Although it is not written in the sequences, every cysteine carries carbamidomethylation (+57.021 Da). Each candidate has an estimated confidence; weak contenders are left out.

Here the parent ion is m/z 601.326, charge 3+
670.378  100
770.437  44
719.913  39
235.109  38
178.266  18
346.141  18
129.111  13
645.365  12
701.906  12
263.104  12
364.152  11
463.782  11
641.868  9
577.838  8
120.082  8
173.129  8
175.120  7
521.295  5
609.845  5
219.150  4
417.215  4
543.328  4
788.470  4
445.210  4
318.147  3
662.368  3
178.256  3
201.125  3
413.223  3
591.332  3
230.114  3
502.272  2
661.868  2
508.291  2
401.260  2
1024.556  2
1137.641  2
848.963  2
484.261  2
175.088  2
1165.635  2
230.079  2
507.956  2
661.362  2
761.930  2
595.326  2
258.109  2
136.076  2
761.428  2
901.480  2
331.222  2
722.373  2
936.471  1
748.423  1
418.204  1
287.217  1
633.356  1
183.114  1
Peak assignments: imm. F at 120.08 | int TV-CO at 173.13 | y1 at 175.12 | int TV-H2O at 183.11 | int TV at 201.13 | int DN at 230.08 | a2 at 235.11 | b2 at 263.10 | b3-H2O at 346.14 | b3 at 364.15 | b4-H2O at 445.21 | y8²⁺ at 463.78 | y9²⁺ at 521.30 | y5 at 543.33 | y10²⁺ at 577.84 | parent-H2O³⁺ at 595.33 | y11-NH3²⁺ at 633.36 | y11²⁺ at 641.87 | y12-NH3²⁺ at 661.87 | y12-NH3²⁺ iso1 at 662.37 | y12²⁺ at 670.38 | y13²⁺ at 719.91 | b13²⁺ at 722.37 | y14-H2O²⁺ at 761.43 | y14-NH3²⁺ at 761.93 | y14²⁺ at 770.44 | parent²⁺ at 901.48 | y9-NH3 at 1024.56 | y10-NH3 at 1137.64
Candidate: DFTVGQIDNLRPSIAR (0.99)
Modifications: none
Chemical formula: C78H128N24O25
Calculated mass: 1800.9482 Da
Matched intensity: 75%
Backbone bonds with an ion: 10 of 15
Taxon: Rhizobium etli

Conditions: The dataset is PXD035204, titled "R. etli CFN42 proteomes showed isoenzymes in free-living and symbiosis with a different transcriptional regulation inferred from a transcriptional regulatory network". Source species: Rhizobium etli CFN 42. The sample: strain: CFN42; material: bacteroids from root nodules; setting: symbiosis with Phaseolus vulgaris; time: 18 days post-inoculation. Peptides were produced with trypsin as the protease. Recorded with HCD fragmentation (instrument: LTQ).